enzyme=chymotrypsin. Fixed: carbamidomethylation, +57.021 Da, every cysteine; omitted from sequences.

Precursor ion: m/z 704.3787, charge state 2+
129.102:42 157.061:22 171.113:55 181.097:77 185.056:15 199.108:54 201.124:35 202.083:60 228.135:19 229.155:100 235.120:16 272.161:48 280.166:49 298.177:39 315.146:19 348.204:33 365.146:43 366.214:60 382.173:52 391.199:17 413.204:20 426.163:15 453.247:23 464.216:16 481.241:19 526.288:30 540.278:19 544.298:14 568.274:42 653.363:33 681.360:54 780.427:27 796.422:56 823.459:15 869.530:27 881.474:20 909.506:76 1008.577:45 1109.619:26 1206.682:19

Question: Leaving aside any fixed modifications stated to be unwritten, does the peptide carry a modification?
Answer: No, nothing to report.

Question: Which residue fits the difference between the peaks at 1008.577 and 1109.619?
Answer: The spacing comes out at 101.042. That corresponds to threonine (T), residue mass 101.048.

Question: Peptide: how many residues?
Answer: Peptide length = 13 residues.

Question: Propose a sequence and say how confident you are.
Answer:
* SNPTVIDTTLHPL: 0.99

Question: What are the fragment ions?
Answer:
* 185.056 = b(2)-NH3
* 202.083 = b(2)
* 229.155 = y(2)
* 280.166 = int(PTV-H2O)
* 298.177 = int(PTV)
* 348.204 = y(3)-H2O
* 366.214 = y(3)
* 382.173 = b(4)-H2O
* 453.247 = int(TTLH)
* 481.241 = b(5)-H2O
* 526.288 = int(PTVID)
* 796.422 = y(7)
* 909.506 = y(8)
* 1008.577 = y(9)
* 1109.619 = y(10)
* 1206.682 = y(11)

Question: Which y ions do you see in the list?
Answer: y2, y3, y7, y8, y9, y10 and y11.

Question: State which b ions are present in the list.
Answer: b2.